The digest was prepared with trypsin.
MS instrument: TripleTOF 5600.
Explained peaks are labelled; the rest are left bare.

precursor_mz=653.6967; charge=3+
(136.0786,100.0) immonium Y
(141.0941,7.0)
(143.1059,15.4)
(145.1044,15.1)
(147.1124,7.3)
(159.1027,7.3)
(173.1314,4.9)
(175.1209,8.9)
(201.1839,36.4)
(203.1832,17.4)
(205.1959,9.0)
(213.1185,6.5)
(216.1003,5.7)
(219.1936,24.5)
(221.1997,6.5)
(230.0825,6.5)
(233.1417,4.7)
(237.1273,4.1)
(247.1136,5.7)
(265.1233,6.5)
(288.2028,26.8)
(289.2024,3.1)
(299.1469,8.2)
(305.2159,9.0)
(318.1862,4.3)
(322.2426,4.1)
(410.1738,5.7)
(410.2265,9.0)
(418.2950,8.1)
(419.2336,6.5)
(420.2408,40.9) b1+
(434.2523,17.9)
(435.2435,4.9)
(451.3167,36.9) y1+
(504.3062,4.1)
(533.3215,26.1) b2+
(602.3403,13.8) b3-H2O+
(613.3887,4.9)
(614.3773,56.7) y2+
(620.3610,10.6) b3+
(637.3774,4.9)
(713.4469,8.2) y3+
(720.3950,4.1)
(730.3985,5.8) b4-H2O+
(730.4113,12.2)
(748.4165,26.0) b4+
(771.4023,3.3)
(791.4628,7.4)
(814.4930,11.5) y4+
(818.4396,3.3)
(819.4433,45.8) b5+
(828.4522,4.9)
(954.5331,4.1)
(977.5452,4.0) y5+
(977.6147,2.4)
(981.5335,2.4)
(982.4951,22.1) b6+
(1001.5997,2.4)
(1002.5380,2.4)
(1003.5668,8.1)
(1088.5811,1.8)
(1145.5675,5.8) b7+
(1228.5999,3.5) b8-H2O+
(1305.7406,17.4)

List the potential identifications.
1. [iTRAQ8plex]-DISQAYYTVYK[iTRAQ8plex] | 99%

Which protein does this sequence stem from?
Annexin A3 (ANXA3, P12429), residues 127 to 137.